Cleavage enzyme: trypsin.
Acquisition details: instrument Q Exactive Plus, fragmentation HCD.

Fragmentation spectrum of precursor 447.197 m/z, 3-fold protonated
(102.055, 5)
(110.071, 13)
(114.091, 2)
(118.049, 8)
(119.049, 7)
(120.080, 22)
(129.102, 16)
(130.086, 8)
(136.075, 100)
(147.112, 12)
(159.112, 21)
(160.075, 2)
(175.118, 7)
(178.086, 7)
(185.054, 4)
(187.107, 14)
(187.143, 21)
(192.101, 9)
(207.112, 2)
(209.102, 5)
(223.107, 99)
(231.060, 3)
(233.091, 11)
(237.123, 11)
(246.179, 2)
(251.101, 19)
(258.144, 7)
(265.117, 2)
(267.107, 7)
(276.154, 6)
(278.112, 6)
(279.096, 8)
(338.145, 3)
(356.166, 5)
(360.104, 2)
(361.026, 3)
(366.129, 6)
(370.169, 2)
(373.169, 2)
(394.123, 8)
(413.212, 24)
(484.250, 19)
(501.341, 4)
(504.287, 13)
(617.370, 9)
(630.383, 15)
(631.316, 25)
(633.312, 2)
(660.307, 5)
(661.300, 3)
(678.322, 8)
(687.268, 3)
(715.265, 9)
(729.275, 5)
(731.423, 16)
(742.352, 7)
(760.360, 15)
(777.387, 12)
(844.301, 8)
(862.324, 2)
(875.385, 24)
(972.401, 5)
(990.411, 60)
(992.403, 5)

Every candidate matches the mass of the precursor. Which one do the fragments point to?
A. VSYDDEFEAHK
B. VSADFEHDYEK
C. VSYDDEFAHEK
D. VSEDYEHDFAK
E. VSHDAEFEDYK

Best fit: C

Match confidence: high, 99%
Matched peaks: 102.06 [Imm-E] | 110.07 [Imm-H] | 120.08 [Imm-F] | 129.10 [y1-H2O] | 130.09 [y1-NH3] | 136.08 [Imm-Y] | 147.11 [y1] | 159.11 [a2] | 187.11 [b2] | 207.11 [y3²⁺] | 209.10 [internal-AH] | 223.11 [internal-SY-CO] | 231.06 [internal-DD] | 233.09 [internal-SY-H2O] | 251.10 [internal-SY] | 258.14 [y2-H2O] | 267.11 [internal-HE] | 276.15 [y2] | 279.10 [internal-YD] | 338.15 [internal-AHE] | 360.10 [internal-DDE] | 366.13 [internal-SYD] | 394.12 [internal-YDD] | 413.21 [y3] | 484.25 [y4] | 631.32 [y5] | 742.35 [y6-H2O] | 760.36 [y6] | 875.39 [y7] | 972.40 [y8-H2O] | 990.41 [y8]